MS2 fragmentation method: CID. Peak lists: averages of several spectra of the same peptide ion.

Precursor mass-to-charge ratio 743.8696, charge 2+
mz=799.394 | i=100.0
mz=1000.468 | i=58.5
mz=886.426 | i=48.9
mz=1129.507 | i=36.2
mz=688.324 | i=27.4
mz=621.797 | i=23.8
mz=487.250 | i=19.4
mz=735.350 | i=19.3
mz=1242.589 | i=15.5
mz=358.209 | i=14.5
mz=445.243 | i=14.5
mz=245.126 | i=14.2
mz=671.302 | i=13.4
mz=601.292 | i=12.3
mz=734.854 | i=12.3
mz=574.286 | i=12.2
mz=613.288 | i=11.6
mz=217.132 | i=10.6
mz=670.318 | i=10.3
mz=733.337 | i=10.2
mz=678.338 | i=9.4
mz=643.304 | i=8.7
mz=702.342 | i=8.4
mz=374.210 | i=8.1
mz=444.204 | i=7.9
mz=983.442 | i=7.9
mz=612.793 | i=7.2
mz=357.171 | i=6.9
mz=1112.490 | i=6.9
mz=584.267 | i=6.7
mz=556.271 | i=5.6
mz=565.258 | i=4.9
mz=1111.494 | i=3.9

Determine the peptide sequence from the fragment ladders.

With a charge of 2+, the precursor at m/z 743.8696 amounts to 1485.725 Da as a neutral molecule.

y ions, from the C-terminus, starting at water plus a proton (19.018):
y? 374.210: +355.192 = a stretch of undetermined residues
y? 445.243: +71.033 = A
y? 574.286: +129.043 = E
y? 702.342: +128.056 = Q
y? 799.394: +97.052 = P
y? 886.426: +87.032 = S
y? 1000.468: +114.042 = N
y? 1129.507: +129.039 = E
y? 1242.589: +113.082 = L/I
Last y -> MH+ (whole peptide): 244.14 = a gap that may be L/I + M (this step gives no order)

Series: b; read from: N-terminus; start: a proton (1.007):
b2 245.126: +244.119 = a gap that may be F + P, or L/I + M (this step gives no order)
b3 358.209: +113.083 = L/I
b4 487.250: +129.041 = E
b5 601.292: +114.042 = N
b6 688.324: +87.032 = S

From these steps alone: [244.119 Da]LENSPQEA[355.192 Da]. Each L may be isoleucine.

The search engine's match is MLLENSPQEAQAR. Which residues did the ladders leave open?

- ML: calculated 244.125, observed 244.119
- QAR: calculated 355.197, observed 355.192
Its calculated mass is 1485.725 Da, and the precursor gives 1485.725.

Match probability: 99%
Fragment annotation:
a2: 217.132
b2: 245.126
internal LEN: 357.171
b3: 358.209
y3: 374.210
internal LENS: 444.204
y4: 445.243
b4: 487.250
y5-H2O: 556.271
y10 2+: 565.258
y5: 574.286
b5-NH3: 584.267
b5: 601.292
y11-H2O 2+: 612.793
y11-NH3 2+: 613.288
y11 2+: 621.797
b6-H2O: 670.318
b6-NH3: 671.302
y12 2+: 678.338
b6: 688.324
y6: 702.342
precursor-H2O 2+: 734.854
precursor-NH3 2+: 735.350
y7: 799.394
y8: 886.426
y9-NH3: 983.442
y9: 1000.468
y10-H2O: 1111.494
y10-NH3: 1112.490
y10: 1129.507
y11: 1242.589